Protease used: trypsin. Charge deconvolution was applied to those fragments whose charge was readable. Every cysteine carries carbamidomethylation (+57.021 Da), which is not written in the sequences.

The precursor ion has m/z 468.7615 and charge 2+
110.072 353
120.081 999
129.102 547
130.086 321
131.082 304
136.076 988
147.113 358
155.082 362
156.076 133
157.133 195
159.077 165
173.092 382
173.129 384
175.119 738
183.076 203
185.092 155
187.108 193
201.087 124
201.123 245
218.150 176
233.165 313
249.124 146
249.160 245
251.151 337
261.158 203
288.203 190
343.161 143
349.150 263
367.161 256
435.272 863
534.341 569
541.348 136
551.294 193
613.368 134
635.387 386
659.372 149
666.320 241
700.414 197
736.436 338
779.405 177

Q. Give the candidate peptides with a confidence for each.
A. {"EATTVFLR": "confident"}

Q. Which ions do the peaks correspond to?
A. immonium F = 120.081, a2 = 173.092, y1 = 175.119, b2-H2O = 183.076, b2 = 201.087, y2 = 288.203, y3 = 435.272, y4 = 534.341, y5 = 635.387, y6 = 736.436

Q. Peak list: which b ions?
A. b2.

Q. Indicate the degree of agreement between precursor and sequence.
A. m/z (calc) = 468.7611; error = +0.9 ppm.